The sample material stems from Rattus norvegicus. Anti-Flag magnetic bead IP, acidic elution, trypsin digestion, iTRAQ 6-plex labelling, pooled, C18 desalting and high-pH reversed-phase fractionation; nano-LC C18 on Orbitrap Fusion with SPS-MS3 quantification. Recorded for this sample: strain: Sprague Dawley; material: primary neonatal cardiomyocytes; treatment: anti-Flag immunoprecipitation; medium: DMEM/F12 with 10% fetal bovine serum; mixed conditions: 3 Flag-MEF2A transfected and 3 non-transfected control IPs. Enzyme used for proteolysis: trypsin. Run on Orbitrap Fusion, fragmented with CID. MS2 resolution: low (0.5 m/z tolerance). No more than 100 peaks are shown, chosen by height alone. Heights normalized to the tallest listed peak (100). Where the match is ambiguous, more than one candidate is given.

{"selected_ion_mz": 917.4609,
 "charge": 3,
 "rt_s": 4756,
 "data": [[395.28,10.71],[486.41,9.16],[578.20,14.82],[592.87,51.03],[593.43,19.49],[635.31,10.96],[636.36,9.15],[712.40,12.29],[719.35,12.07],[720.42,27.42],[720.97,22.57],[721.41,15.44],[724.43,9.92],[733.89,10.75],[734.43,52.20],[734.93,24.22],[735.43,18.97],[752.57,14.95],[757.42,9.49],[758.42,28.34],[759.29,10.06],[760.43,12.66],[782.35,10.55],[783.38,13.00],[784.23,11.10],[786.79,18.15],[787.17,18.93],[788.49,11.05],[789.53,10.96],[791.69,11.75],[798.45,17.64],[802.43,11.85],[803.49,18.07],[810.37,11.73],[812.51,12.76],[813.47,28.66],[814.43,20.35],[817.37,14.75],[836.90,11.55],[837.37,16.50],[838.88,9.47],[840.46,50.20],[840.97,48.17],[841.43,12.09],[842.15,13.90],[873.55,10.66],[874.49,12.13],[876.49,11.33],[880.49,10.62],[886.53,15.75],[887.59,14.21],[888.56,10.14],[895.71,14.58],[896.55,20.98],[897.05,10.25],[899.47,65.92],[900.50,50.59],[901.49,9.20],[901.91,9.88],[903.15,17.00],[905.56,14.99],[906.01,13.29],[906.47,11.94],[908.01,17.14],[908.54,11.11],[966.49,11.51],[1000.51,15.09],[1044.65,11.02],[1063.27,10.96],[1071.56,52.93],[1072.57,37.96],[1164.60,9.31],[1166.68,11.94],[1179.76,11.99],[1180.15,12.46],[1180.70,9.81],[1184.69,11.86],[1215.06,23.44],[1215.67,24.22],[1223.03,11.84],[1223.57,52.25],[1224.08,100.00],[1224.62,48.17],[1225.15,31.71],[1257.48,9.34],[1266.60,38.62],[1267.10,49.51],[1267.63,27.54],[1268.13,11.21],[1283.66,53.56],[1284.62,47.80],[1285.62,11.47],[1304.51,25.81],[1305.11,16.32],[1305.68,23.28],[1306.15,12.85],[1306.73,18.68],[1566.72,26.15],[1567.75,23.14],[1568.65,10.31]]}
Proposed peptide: [+304.2054]-GSESSK[+304.2054]PWPDATTYGTGSASR
Estimated confidence: 99%
Mods: an iTRAQ 8-plex tag on the N-terminus and an iTRAQ 8-plex tag on K6; Elemental formula: C104[13C]14H184N32[15N]2O41; Theoretical neutral mass: 2749.3769 Da; Explained intensity: 26%; Cleavages seen: 8 of 20; Neutral mass: 2749.361 Da
Fragment ions: 578.20 -> y6 or b3, 592.87 -> b6(2+), 635.31 -> y7, 734.43 -> b8(2+) or b5-18, 752.57 -> b5, 798.45 -> y8, 840.46 -> b10(2+), 899.47 -> y9, 1000.51 -> y10, 1071.56 -> y11, 1072.57 -> y11+i, 1184.69 -> b6, 1283.66 -> y13, 1284.62 -> y13+i, 1566.72 -> y15, 1567.75 -> y15+i